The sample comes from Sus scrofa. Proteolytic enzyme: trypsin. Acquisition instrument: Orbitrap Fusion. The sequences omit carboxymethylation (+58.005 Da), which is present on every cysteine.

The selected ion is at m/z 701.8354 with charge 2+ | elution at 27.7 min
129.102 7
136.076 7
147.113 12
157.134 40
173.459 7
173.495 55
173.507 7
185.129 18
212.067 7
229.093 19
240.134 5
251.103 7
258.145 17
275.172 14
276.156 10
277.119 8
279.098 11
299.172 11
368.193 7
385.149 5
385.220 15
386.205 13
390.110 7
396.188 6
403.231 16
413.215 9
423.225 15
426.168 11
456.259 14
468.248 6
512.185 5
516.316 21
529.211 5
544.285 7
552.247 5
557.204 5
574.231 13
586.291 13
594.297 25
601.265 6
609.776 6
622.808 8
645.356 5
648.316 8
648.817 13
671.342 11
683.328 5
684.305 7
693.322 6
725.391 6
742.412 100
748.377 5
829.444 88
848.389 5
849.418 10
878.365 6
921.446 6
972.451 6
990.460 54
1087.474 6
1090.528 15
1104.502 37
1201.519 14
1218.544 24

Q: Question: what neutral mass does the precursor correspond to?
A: 1401.656 Da, which is the difference m/z − 1.00728 multiplied by 2.

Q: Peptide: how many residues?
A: 12 residues.

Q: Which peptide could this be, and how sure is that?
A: ALNNCSPELQQK
Chance of being right: 0.99

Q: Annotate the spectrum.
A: y(1) 147.11, y(2) 275.17, y(3) 403.23, y(4) 516.32, y(5) 645.36, y(6) 742.41, y(7) 829.44, y(8) 990.46, y(9) 1104.50, y(10) 1218.54, y(10) 2+ 609.78, b(2) 185.13, b(3) 299.17, b(4) 413.22, b(5) 574.23, y(1)-H2O 129.10, y(2)-NH3 258.15, y(3)-H2O 385.22, y(3)-NH3 386.21, y(6)-NH3 725.39, y(8)-H2O 972.45, y(9)-NH3 1087.47, y(10)-NH3 1201.52, y(10)-NH3 2+ 601.27, b(4)-NH3 396.19, b(5)-NH3 557.20, a(2) 157.13, parent-NH3 2+ 693.32, internal NN 229.09, internal NNC 390.11, internal PELQ 468.25

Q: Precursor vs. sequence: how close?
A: From the calculated m/z, 701.8352, an error of +0.3 ppm follows.